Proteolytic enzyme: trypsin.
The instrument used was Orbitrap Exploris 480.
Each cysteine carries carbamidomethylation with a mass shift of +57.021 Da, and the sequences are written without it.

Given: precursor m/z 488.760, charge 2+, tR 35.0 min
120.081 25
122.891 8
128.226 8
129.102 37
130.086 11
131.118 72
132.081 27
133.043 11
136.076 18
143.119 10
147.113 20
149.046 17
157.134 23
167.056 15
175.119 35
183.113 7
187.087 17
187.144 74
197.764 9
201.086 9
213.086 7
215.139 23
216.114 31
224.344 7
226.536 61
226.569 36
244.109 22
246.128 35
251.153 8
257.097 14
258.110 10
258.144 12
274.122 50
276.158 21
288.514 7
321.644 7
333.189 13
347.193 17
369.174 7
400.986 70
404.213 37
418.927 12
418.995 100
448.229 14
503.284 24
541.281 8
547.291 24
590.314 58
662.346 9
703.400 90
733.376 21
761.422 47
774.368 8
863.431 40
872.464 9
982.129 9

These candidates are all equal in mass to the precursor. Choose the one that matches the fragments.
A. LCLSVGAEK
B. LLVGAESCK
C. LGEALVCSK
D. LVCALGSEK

(A)

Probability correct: 99%
Annotation:
129.102,y(1)-H2O
130.086,y(1)-NH3
133.043,immonium C(cam)
147.113,y(1)
246.128,a(2)
258.110,int(GAE)
258.144,y(2)-H2O
274.122,b(2)
276.158,y(2)
347.193,y(3)
404.213,y(4)
503.284,y(5)
590.314,y(6)
703.400,y(7)
863.431,y(8)